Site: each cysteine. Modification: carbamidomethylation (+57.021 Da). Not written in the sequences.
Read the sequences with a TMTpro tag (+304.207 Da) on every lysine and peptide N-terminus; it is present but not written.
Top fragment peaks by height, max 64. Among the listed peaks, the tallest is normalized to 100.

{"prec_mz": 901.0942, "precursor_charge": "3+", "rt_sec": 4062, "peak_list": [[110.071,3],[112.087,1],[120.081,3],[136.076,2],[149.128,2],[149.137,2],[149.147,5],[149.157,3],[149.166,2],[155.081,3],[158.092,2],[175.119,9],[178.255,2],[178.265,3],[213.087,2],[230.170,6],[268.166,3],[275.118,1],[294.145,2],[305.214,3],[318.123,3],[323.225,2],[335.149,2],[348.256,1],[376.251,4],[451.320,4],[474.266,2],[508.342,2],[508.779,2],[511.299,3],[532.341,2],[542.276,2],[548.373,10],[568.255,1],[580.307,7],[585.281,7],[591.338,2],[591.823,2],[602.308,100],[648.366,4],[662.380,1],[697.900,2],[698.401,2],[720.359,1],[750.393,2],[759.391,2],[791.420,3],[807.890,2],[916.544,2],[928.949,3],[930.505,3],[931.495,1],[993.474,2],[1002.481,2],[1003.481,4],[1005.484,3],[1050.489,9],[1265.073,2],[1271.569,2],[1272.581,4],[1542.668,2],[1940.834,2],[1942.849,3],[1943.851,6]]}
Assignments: 112.087 is immonium R-NH3; 120.081 is immonium F; 155.081 is internal-PG; 158.092 is y1-NH3+; 175.119 is y1+; 213.087 is internal-PD; 268.166 is internal-PGL; 305.214 is whole tag; 318.123 is y2-NH3+; 335.149 is y2+; 348.256 is a1+; 376.251 is b1+; 474.266 is b7++; 568.255 is internal-FCFL; 580.307 is b9++; 585.281 is y5-NH3+; 591.338 is b4+; 602.308 is y5+; 662.380 is b5+; 791.420 is b6+; 1050.489 is b16++; 1542.668 is y12+
Suggested sequence: AASGAERPDFCFLEEDPGLCR, probability 0.90
PTMs: only the fixed ones | Molecular formula: C109[13C]7H178N30[15N]2O38S2 | Theoretical neutral mass: 2700.2597 Da | Bonds covered: 9 of 20 | Order not shown by the fragments: A2-G4, P8-D9, F10-D16, P17-L19

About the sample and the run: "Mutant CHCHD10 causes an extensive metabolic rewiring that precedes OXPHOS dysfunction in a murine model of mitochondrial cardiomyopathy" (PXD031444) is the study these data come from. The sample was prepared from Mus musculus. Experimental condition: material: heart. The digesting enzyme was trypsin. Instrument and fragmentation method: Orbitrap Fusion Lumos, HCD.